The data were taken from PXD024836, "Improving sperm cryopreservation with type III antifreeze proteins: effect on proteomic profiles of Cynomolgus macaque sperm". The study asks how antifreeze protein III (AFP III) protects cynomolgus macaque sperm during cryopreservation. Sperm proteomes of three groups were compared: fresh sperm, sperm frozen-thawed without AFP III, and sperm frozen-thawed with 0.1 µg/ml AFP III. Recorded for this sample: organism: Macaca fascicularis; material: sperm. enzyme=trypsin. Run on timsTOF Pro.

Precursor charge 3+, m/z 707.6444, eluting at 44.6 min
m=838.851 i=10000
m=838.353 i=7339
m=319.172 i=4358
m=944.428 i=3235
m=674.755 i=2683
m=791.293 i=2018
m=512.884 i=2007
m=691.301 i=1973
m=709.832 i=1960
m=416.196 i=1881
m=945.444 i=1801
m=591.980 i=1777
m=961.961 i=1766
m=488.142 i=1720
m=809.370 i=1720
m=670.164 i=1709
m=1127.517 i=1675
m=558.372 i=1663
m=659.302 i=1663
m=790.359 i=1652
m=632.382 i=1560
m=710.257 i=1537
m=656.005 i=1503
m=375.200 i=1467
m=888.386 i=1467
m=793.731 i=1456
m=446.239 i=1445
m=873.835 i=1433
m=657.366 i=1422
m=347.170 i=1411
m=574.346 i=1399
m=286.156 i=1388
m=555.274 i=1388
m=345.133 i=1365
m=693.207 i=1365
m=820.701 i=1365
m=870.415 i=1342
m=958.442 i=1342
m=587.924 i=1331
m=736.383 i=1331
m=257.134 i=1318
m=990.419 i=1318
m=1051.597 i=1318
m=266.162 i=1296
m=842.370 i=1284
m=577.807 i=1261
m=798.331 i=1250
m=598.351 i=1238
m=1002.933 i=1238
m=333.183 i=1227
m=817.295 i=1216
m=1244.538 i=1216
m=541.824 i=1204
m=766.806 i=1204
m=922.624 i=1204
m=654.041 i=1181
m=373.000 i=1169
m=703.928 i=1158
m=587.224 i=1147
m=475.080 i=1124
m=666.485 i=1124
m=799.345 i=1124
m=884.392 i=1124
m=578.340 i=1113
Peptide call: AAGFVPDDC[+57.0215]PFGPVEDYHK [90%]
Mods: carbamidomethylation on C9 | Intensity explained: 26% | Cleavages seen: 4 of 18 | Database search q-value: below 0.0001 | Measured neutral mass: 2119.911 Da | Order taken from the database: A1-F4, P6-P13, E15-K19
Explained peaks: [(266.16, "y2-H2O"), (319.17, "a4"), (347.17, "b4"), (446.24, "b5"), (691.30, "y5"), (790.36, "y6"), (838.35, "y14++"), (838.85, "y14++ isotope")]